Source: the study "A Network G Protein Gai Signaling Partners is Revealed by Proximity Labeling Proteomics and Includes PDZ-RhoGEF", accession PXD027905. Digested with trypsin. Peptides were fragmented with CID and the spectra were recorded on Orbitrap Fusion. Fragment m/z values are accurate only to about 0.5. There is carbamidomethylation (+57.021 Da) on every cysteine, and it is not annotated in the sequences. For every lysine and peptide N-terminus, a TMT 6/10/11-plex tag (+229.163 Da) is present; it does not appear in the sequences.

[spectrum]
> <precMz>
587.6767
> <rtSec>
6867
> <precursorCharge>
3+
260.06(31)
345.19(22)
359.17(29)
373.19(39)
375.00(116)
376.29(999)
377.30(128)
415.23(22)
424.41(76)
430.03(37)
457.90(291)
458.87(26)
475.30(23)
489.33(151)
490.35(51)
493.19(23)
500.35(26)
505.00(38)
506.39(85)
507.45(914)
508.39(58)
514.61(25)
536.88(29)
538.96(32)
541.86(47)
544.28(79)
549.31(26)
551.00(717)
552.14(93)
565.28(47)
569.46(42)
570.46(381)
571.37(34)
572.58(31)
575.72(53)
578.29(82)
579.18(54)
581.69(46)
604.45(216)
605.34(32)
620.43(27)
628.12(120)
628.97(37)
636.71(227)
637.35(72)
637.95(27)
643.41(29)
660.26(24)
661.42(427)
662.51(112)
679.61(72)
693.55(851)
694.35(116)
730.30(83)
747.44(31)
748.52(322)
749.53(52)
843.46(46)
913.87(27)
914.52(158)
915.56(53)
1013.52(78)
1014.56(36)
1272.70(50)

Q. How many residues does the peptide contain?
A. Peptide length = 13 residues.

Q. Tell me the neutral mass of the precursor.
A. 1760.008 Da, from (m/z − 1.00728) × 3.

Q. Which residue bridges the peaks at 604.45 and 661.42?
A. The spacing comes out at 56.97. That corresponds to glycine (G), residue mass 57.02.

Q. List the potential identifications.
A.
* SLQGDLAVSGDIK	99%

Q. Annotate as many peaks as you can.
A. 376.29: y1, 489.33: y2, 604.45: y3, 661.42: y4, 748.52: y5, 375.00: y5++, 424.41: y6++, 730.30: b5, 843.46: b6, 914.52: b7, 457.90: b7++, 1013.52: b8, 507.45: b8++, 551.00: b9++, 1272.70: b11, 636.71: b11++, 693.55: b12++, 643.41: y4-H2O, 541.86: b9-H2O++, 570.46: b10-H2O++, 628.12: b11-H2O++, 377.30: y1 iso1, 490.35: y2 iso1, 605.34: y3 iso1, 662.51: y4 iso1, 749.53: y5 iso1, 915.56: b7 iso1